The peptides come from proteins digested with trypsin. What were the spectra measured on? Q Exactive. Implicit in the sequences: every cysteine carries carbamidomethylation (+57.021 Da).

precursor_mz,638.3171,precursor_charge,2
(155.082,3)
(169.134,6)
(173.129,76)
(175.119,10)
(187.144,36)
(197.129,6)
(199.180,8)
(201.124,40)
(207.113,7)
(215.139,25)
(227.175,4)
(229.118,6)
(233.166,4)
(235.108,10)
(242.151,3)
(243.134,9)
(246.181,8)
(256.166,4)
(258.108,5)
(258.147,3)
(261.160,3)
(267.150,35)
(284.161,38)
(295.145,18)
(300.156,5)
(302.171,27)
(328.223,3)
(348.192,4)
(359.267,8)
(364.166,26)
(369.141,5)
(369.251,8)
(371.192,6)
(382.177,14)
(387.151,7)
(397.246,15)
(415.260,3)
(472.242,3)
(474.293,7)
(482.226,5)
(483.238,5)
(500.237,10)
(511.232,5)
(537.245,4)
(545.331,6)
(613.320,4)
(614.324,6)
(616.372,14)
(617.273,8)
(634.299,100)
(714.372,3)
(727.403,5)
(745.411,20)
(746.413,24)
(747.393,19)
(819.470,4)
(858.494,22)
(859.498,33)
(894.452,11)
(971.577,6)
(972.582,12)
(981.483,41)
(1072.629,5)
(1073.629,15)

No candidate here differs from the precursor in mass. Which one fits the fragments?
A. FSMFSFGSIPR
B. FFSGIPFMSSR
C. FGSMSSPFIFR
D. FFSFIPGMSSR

Which one? D, FFSFIPGMSSR.

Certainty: very high
Interpreted peaks:
175.119: y1
537.245: y5
634.299: y6
894.452: y8
981.483: y9
295.145: b2
382.177: b3
617.273: y6-17
364.166: b3-18
511.232: b4-18
267.150: a2
348.192: internal SFI